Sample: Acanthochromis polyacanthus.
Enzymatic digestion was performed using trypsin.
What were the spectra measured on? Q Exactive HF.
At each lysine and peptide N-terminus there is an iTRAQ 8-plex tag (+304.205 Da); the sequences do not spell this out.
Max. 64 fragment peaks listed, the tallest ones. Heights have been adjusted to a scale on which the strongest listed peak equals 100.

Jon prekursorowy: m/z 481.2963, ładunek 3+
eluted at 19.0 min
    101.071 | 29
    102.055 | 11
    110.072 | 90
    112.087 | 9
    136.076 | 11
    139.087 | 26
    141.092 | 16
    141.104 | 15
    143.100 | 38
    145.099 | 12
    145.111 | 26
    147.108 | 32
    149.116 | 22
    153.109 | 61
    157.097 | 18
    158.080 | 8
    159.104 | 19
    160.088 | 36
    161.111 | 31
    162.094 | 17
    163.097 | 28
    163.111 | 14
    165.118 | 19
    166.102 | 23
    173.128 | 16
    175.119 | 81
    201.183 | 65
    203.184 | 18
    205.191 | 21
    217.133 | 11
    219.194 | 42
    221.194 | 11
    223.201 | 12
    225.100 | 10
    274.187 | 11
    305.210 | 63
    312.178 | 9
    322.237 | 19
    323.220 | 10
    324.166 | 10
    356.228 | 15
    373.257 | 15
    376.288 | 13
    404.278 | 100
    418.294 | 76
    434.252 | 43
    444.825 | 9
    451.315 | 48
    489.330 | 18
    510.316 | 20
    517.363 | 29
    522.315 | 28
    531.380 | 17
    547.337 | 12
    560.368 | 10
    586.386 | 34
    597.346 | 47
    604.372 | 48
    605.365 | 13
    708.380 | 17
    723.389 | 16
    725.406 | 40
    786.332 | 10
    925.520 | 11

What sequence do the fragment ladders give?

Precursor m/z = 481.2963, charge = 3+, neutral mass = 1440.867 Da.

y series | from C-terminus | start H2O + H+ (19.018):
y1 175.119: +156.101 = R
y2 274.187: +99.068 = V
y3 373.257: +99.070 = V
y4 510.316: +137.059 = H
y5 597.346: +87.030 = S
y6 725.406: +128.060 = Q
y8 925.520: +200.114 = a gap that may be L/I + S, or T + V (this step gives no order)
Subtracting the last y ion from MH+: 516.35 = a gap that may be L/I + V, after taking off the terminal +304.21 (this step gives no order)

The b ions, taken from the N-terminus, build up from a proton (1.007):
b1 404.278: +403.271 = V with the terminal +304.21
b2 517.363: +113.085 = L/I

Sequence with mass gaps: VL<gap 200.114>QSHVVR. Leu and Ile weigh the same, so both are written L.

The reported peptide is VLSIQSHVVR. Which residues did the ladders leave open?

200.114 = SI (calculated 200.116)
The whole peptide comes to 1440.872 Da, against 1440.867 measured.

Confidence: 0.99
Identified fragments:
404.278 b1
110.072 imm. H
175.119 y1
597.346 y5
725.406 y6
586.386 b3-H2O
101.071 imm. Q
517.363 b2
510.316 y4
708.380 y6-NH3
373.257 y3
356.228 y3-NH3
376.288 a1
274.187 y2
925.520 y8
324.166 internal SHV
112.087 imm. R-NH3